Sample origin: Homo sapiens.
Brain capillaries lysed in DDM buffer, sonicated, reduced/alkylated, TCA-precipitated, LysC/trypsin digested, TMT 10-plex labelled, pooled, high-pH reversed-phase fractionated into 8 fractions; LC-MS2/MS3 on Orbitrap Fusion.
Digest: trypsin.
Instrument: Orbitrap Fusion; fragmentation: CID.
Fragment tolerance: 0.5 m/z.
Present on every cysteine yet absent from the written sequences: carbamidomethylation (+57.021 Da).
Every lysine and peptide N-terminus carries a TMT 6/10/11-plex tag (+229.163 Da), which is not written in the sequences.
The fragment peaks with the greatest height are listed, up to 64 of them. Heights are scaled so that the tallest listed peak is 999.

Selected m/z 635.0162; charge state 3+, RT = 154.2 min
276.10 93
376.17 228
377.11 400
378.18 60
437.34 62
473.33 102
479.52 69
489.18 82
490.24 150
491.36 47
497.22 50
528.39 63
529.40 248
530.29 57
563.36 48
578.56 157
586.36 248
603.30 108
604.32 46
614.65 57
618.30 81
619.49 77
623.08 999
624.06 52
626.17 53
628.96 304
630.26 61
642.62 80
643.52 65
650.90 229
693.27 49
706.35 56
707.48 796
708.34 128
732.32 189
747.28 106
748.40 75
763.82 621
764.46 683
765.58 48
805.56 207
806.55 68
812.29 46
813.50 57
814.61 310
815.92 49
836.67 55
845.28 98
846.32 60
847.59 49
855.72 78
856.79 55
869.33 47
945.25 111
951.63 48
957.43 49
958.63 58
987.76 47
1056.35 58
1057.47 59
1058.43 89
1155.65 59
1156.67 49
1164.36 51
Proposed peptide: FPEPQ[Deamidated]EVVEELK
Confidence in the match: leaning
Other candidates: GAGTNEDALIEILTTR (doubtful)
Different peptides fit this precursor.
Interpreted peaks, taking the likeliest candidate:
276.10 93 unassigned
376.17 228 y1
377.11 400 b1
378.18 60 b1 13C
437.34 62 unassigned
473.33 102 y6++
479.52 69 unassigned
489.18 82 y2
490.24 150 unassigned
491.36 47 unassigned
497.22 50 unassigned
528.39 63 unassigned
529.40 248 b7++
530.29 57 unassigned
563.36 48 unassigned
578.56 157 b8++
586.36 248 unassigned
603.30 108 b3
604.32 46 b3 13C
614.65 57 unassigned
618.30 81 y3
619.49 77 unassigned
623.08 999 unassigned
624.06 52 unassigned
626.17 53 unassigned
628.96 304 precursor-H2O+++
630.26 61 unassigned
642.62 80 unassigned
643.52 65 unassigned
650.90 229 y9++
693.27 49 unassigned
706.35 56 unassigned
707.48 796 b10++
708.34 128 unassigned
732.32 189 unassigned
747.28 106 y4
748.40 75 unassigned
763.82 621 y11++
764.46 683 b11++
765.58 48 unassigned
805.56 207 unassigned
806.55 68 unassigned
812.29 46 b5-NH3
813.50 57 unassigned
814.61 310 unassigned
815.92 49 unassigned
836.67 55 unassigned
845.28 98 unassigned
846.32 60 unassigned
847.59 49 unassigned
855.72 78 unassigned
856.79 55 unassigned
869.33 47 unassigned
945.25 111 unassigned
951.63 48 unassigned
957.43 49 unassigned
958.63 58 unassigned
987.76 47 unassigned
1056.35 58 unassigned
1057.47 59 b7
1058.43 89 unassigned
1155.65 59 unassigned
1156.67 49 unassigned
1164.36 51 unassigned